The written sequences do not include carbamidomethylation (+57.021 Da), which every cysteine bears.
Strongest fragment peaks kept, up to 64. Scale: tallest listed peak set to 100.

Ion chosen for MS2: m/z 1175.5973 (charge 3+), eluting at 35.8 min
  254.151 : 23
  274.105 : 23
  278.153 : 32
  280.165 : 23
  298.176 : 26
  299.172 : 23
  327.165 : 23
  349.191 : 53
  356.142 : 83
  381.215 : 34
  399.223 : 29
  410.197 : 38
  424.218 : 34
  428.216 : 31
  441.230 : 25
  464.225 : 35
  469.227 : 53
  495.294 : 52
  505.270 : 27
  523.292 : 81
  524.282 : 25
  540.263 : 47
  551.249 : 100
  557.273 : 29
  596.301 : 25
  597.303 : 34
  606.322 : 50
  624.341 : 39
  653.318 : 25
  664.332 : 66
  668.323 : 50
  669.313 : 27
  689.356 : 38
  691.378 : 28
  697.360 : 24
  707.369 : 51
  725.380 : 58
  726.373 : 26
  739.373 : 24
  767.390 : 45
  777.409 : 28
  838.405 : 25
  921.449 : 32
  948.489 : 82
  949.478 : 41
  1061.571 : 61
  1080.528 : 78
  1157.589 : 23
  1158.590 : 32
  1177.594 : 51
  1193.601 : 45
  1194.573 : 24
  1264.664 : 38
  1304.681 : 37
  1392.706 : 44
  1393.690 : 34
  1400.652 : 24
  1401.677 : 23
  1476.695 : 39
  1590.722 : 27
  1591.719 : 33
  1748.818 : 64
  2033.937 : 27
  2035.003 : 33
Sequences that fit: {"[Gln->pyro-Glu]-QSKPVTTPEEIAQVATISANGDKDIGNIISDAMK": 0.99}
Chemical formula: C150H250N40O55S | Cleavages seen: 19 of 33 | Source protein: 60 kDa heat shock protein, mitochondrial (Hspd1, P63038) | Location: 158-191 | Protein's organism: Mus musculus | Precursor neutral mass: 3523.770 Da
Ions assigned: {"y(2)": 278.153, "y(3)": 349.191, "y(4)": 464.225, "y(5)": 551.249, "y(6)": 664.332, "y(7)": 777.409, "y(9)": 948.489, "y(10)": 1061.571, "y(12)": 1304.681, "y(17)": 1748.818, "b(3)": 327.165, "b(4)": 424.218, "b(5)": 523.292, "b(6)": 624.341, "b(7)": 725.380, "b(10)": 1080.528, "b(11)": 1193.601, "b(11)^2": 597.303, "b(12)": 1264.664, "b(13)": 1392.706, "y(11)-H2O": 1158.590, "y(13)-H2O": 1401.677, "y(23)-H2O^2": 1157.589, "b(5)-H2O": 505.270, "b(6)-H2O": 606.322, "b(7)-H2O": 707.369, "a(3)": 299.172, "a(5)": 495.294, "internal SDA": 274.105, "internal PVT-H2O": 280.165, "internal PVT": 298.176, "internal PEE": 356.142, "internal PVTT": 399.223, "internal PEEI": 469.227, "internal PEEIA": 540.263, "internal PEEIAQ": 668.323}

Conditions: organism=Mus musculus. Recorded for this sample: strain: C57BL/6J; material: retina; extract: global proteome (no glycan enrichment). Proteins were cut into peptides with trypsin. The instrument was LTQ Orbitrap Velos, and the fragmentation method was HCD.